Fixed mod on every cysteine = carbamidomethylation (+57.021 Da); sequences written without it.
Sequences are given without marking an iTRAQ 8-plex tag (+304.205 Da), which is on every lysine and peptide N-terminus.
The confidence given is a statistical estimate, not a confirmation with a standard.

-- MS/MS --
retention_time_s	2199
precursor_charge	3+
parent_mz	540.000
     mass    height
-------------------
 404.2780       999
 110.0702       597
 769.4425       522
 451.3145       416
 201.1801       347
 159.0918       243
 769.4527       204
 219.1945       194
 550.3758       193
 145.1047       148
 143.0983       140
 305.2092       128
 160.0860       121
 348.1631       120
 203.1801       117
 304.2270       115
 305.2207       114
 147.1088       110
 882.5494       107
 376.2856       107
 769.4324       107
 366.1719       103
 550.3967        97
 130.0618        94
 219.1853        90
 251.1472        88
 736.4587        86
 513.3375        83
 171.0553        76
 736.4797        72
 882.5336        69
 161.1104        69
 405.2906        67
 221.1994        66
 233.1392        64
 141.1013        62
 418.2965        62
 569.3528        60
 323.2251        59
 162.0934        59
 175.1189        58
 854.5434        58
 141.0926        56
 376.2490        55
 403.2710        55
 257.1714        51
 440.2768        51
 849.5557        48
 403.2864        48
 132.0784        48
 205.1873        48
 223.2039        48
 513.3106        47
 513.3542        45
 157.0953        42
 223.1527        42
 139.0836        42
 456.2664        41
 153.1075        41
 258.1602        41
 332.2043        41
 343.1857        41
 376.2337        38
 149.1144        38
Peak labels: 110.0702 imm(H) | 159.0918 imm(W) | 376.2856 a1 | 404.2780 b1 | 451.3145 y1 | 513.3375 a2 | 550.3967 y2 | 736.4587 y3 | 769.4527 b4 | 849.5557 y4 | 854.5434 a5 | 882.5336 b5
Best hit: VHLDLWVK
Probability correct: 0.98
Elemental formula: C63[13C]14H124N18[15N]2O17; Theoretical neutral mass: 1616.9864 Da; Bonds covered: 5 of 7; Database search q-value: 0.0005; Species: Mus musculus

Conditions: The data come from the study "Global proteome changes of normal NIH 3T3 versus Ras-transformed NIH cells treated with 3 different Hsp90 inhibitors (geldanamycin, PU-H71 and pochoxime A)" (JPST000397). The sample material stems from Mus musculus. Experimental condition: material: cultured fibroblast cells; time: 24 h treatment; medium: DMEM with 10% fetal bovine serum; mixed in run: normal NIH-3T3 and Ras-transformed NIH-3T3 cells treated with vehicle (DMSO), geldanamycin, PU-H71 or pochoxime A. Peptides were generated by digestion with trypsin. The instrument in this experiment was TripleTOF 5600.